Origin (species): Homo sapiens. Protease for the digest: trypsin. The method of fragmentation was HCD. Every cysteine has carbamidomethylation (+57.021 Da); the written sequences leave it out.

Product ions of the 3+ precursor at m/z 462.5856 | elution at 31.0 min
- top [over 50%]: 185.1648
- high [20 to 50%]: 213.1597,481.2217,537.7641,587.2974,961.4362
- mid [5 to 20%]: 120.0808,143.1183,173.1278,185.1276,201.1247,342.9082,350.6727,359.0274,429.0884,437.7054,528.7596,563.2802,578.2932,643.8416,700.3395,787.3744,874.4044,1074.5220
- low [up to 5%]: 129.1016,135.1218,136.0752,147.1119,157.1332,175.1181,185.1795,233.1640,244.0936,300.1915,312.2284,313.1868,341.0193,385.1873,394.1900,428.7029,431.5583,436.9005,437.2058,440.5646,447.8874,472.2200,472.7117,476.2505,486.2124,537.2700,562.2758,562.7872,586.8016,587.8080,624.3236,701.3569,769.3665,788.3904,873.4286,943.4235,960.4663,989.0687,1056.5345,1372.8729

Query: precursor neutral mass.
Multiplying (m/z − 1.00728) by 3 gives a neutral mass of 1384.735 Da.

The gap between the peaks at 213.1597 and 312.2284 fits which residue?
The separation is 99.0687, consistent with valine (V) at residue mass 99.0684.

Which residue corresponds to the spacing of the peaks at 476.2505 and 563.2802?
Observed difference: 87.0297. Matching residue: serine (S). Residue mass: 87.0320.

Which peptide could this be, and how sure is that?
VIVLSSSHSYQR[Label:13C(6)15N(4)]
Reliability: very high, 99%

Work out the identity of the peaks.
136.0752 = imm. Y, 173.1278 = internal LS-CO, 185.1276 = y1, 185.1648 = a2, 201.1247 = internal LS, 213.1597 = b2, 300.1915 = internal VLS, 312.2284 = b3, 313.1868 = y2, 350.6727 = y5^2, 385.1873 = y6-H2O^2, 394.1900 = y6^2, 428.7029 = y7-H2O^2, 437.7054 = y7^2, 472.2200 = y8-H2O^2, 472.7117 = y8-NH3^2, 476.2505 = y3, 481.2217 = y8^2, 528.7596 = y9-H2O^2, 537.7641 = y9^2, 563.2802 = y4, 578.2932 = y10-H2O^2, 587.2974 = y10^2, 587.8080 = y10^2 isotope, 643.8416 = y11^2, 700.3395 = y5, 769.3665 = y6-H2O, 787.3744 = y6, 788.3904 = y6 isotope, 874.4044 = y7, 943.4235 = y8-H2O, 961.4362 = y8, 1074.5220 = y9

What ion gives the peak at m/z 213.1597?
The peak at m/z 213.1597 is the ion b2, which here means the first 2 residues (VI), charge 1+.

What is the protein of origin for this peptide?
Proteasome assembly chaperone 2 (PSMG2, Q969U7), residues 118 to 129.

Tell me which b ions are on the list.
b2 and b3.

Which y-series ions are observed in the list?
y1, y2, y3, y4, y5, y6, y7, y8, y9, y10 and y11.